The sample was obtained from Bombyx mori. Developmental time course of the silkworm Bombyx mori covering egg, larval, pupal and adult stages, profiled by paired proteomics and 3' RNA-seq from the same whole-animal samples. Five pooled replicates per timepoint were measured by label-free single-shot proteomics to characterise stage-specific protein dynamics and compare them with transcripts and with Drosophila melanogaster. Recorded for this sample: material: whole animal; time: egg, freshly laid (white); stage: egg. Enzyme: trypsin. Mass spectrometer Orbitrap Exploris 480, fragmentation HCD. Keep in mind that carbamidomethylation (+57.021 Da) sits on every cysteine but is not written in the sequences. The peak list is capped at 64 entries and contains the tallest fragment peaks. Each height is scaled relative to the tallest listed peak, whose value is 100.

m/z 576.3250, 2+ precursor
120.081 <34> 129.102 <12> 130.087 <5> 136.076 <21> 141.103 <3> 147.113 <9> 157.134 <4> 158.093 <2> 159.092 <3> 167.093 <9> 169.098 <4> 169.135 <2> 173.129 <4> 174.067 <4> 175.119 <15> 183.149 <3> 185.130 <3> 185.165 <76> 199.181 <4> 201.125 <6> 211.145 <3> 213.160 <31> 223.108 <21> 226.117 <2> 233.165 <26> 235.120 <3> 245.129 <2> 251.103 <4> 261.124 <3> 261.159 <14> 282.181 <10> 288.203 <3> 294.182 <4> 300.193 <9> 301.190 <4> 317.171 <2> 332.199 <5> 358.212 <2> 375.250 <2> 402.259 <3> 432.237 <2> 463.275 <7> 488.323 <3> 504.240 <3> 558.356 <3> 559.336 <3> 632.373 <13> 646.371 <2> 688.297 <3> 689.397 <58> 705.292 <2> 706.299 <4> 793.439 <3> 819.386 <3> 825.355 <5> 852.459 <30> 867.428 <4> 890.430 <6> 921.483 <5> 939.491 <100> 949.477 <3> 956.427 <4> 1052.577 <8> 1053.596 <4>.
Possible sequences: {"VLSYGGSLSIR": "almost certain"}
Modified residues: none
Theoretical neutral mass: 1150.6346 Da
Bond coverage: 8 of 10
Observed mass: 1150.635 Da
Residues whose order the peaks leave open: G6-S7, L8-S9
Ions assigned: {"y1": 175.119, "y2": 288.203, "y4": 488.323, "y6": 632.373, "y7": 689.397, "y8": 852.459, "y9": 939.491, "y10": 1052.577, "b2": 213.160, "b3": 300.193, "y1-NH3": 158.093, "y3-NH3": 358.212, "y9-H2O": 921.483, "b3-H2O": 282.181, "a2": 185.165, "int. LS-CO": 173.129, "int. LS": 201.125, "int. SY-CO": 223.108, "int. SY": 251.103, "imm Y": 136.076}